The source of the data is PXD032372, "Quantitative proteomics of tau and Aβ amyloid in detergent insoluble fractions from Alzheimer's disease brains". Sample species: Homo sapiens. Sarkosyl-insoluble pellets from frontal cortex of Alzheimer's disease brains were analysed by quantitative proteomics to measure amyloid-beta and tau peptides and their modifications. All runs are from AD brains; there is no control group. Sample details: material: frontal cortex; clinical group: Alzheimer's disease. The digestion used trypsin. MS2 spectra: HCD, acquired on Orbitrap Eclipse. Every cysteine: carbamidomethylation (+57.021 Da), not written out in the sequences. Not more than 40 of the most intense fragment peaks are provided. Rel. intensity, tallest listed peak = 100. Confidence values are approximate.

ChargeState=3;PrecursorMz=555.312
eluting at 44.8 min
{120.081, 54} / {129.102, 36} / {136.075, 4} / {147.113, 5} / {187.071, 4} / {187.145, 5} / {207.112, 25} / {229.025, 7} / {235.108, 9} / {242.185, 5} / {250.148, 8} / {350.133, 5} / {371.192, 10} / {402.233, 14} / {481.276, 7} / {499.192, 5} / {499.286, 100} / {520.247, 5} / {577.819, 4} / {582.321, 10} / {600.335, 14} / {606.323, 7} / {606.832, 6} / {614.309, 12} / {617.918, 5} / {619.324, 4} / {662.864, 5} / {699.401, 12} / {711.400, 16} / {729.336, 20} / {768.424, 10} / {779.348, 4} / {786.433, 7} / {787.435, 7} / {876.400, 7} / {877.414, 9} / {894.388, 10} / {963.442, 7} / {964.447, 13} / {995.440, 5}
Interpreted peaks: {"y11 2+": 577.82, "y12 2+ +G": 606.32, "y13 2+ +L": 662.86, "y14 2+ +P": 711.40, "y15 2+ +N": 768.42, "b10 2+": 481.28}
Leading candidate: KNPLGPPGLSGSLDRR
ID confidence: 90%
Modified residues: none | Chemical formula: C71H122N24O22 | Calculated mass: 1662.9166 Da | Explained intensity: 10% | Cleavages seen: 6 of 15 | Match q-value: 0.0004 | Protein's organism: Homo sapiens
Further peaks fit a co-eluting peptide: LKGEATVSFDDPPSAK, 3+, precursor 554.62. Ions: y1 147.11, b2 242.19, y4 402.23, b5 499.29, b6 600.34, b7 699.40, b8 786.43, y9 963.44